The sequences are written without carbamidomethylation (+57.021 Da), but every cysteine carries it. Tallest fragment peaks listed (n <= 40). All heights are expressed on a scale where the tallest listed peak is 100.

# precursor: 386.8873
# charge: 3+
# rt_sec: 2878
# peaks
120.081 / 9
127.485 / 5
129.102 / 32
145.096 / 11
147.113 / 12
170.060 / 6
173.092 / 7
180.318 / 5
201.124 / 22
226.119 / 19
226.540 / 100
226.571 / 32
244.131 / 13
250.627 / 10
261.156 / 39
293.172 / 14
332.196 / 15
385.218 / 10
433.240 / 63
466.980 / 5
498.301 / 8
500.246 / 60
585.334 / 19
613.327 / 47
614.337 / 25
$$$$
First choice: DIRDIITANK, 0.99
Modifications: none; Formula: C49H87N15O17; Calculated monoisotopic mass: 1157.6404 Da; Backbone bonds with an ion: 7 of 9; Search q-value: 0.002; Neutral mass: 1157.640 Da
Fragment assignments:
mz,ion
433.240,y4
500.246,b4
613.327,b5
261.156,y2
129.102,y1-H2O
201.124,a2
585.334,a5
332.196,y3
244.131,y2-NH3
147.113,y1
145.096,internal TA-CO
250.627,b4 2+
385.218,b3
498.301,internal IRDI
173.092,internal TA

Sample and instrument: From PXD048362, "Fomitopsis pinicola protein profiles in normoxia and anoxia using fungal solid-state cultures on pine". Derived from Fomitopsis pinicola. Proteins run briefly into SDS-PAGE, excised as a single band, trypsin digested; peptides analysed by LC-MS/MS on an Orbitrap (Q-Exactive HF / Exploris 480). The peptides come from proteins digested with trypsin. The mass spectrometer was Orbitrap Exploris 480.